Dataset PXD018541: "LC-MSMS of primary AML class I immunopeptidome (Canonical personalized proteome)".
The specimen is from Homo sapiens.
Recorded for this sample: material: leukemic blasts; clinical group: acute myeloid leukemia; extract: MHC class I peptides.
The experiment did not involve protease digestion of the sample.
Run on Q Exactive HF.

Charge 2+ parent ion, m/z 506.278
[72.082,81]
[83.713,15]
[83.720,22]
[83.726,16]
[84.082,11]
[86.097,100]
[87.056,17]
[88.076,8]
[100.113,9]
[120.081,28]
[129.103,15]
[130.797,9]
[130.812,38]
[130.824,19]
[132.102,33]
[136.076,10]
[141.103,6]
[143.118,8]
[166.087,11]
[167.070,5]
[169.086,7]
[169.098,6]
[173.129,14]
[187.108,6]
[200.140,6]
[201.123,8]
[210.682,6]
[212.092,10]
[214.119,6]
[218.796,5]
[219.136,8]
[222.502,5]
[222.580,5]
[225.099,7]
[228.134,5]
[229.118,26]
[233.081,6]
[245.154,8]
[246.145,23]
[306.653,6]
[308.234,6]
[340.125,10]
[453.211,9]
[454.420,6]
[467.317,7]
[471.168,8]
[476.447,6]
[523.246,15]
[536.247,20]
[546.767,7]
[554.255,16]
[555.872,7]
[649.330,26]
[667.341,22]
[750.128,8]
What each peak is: 132.10 [y1] | 246.15 [y2] | 225.10 [b2] | 340.13 [b3] | 453.21 [b4] | 554.26 [b5] | 667.34 [b6] | 228.13 [y2-18] | 229.12 [y2-17] | 536.25 [b5-18] | 649.33 [b6-18] | 214.12 [int. VN] | 72.08 [immonium V] | 86.10 [immonium L/I] | 87.06 [immonium N]
Candidates:
- SHDLTLVNL (prob. 0.99)
Modifications: none
Monoisotopic mass: 1010.5397 Da
Explained intensity: 49%
Cleavages seen: 7 of 8
Protein match: Endonuclease/exonuclease/phosphatase family domain-containing protein 1 (EEPD1, Q7L9B9)
Residues: 395-403
Observed mass: 1010.541 Da